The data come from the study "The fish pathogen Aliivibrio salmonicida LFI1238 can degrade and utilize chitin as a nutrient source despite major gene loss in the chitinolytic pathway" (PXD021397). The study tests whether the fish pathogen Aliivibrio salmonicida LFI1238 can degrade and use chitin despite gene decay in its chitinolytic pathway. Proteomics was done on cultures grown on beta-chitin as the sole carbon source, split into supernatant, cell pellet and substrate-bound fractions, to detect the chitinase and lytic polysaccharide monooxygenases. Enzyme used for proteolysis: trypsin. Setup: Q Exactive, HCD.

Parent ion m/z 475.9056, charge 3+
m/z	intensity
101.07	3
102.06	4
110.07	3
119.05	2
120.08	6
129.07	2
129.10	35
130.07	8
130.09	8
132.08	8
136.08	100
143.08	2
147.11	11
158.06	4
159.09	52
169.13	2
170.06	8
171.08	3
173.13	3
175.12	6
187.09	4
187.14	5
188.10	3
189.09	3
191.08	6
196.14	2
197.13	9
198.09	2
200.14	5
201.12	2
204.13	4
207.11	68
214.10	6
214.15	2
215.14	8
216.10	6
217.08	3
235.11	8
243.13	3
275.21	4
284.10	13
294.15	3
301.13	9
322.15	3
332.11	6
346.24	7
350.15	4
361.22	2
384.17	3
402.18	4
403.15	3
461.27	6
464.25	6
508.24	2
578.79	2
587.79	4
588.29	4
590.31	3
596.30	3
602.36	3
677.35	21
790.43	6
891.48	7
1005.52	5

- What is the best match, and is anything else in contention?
  AYWNTLSEDAKK, confident

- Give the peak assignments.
  y1 (147.11), y2 (275.21), y3 (346.24), y4 (461.27), y5 (590.31), y6 (677.35), y7 (790.43), y8 (891.48), y9 (1005.52), y10++ (596.30), b2 (235.11), y1-H2O (129.10), y1-NH3 (130.09), y10-NH3++ (587.79), a2 (207.11), int. LS-CO (173.13), int. TL-CO (187.14), int. NT-CO (188.10), int. SE-CO (189.09), int. TL-H2O (197.13), int. NT-H2O (198.09), int. AK (200.14), int. LS (201.12), int. TL (215.14), int. NT (216.10), int. SE (217.08), int. WN (301.13), int. YW-CO (322.15), int. SED (332.11), int. YW (350.15), int. WNT-H2O (384.17), int. WNT (402.18), int. SEDA (403.15), Imm-E (102.06), Imm-Y (136.08), Imm-W (159.09), y10-NH3++ 13C (588.29)

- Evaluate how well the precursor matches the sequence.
  Theoretical m/z = 475.9051, thus error = +1.0 ppm.

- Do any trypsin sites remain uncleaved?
  Yes, 1; the enzyme did not cut after K11.